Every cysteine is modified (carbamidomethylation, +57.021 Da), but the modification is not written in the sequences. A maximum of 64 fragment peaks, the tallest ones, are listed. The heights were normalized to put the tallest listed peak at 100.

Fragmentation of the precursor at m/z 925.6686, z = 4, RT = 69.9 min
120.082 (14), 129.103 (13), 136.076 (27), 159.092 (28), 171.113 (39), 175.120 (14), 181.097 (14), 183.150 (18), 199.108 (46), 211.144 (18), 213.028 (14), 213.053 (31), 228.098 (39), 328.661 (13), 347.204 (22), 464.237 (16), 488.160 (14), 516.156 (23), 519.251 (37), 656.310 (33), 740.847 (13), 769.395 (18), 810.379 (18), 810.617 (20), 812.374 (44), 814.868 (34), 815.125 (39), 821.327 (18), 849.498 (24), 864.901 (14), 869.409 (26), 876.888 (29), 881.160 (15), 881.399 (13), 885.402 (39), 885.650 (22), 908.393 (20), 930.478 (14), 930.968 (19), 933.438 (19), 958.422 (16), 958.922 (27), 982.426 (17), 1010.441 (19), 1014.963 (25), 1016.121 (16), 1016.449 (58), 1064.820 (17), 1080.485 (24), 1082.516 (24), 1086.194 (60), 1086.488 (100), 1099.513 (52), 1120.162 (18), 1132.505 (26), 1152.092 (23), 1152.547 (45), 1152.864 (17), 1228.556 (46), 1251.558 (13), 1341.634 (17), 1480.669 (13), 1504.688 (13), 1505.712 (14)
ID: GSTPTPLTGPSSDHTTGSGFYM(+15.99)YIEGDSALHGDTAR
Chance of being right: 0.90
PTMs: oxidation on M22 | Precursor error: +0.6 ppm | Intensity explained: 27% | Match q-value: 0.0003 | From protein: MAM and LDL-receptor class A domain-containing protein 1 isoform X1 (wu:fb63a08, A0AC58HW96) | Measured neutral mass: 3698.645 Da | Order taken from the database: G1-L7, G9-D13, H14-T15, T16-M22, G26-D27, S28-A29, G32-D33, T34-A35
Identified fragments: {"1099.513": "y(11)", "1228.556": "y(12)", "228.098": "b(3)-H2O", "519.251": "y(5)", "656.310": "y(6)", "136.076": "Y immonium", "1132.505": "y(21)²⁺", "347.204": "y(3)", "769.395": "y(7)", "982.426": "y(28)³⁺", "1341.634": "y(13)", "1016.121": "y(29)³⁺", "464.237": "y(9)²⁺", "120.082": "F immonium", "175.120": "y(1)", "328.661": "y(6)²⁺", "1251.558": "y(23)²⁺", "1504.688": "y(14)"}

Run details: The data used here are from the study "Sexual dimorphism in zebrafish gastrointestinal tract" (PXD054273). The sample is from Danio rerio. The peptides result from digestion with trypsin. The mass spectrometer used was Q Exactive HF, with HCD as the fragmentation method.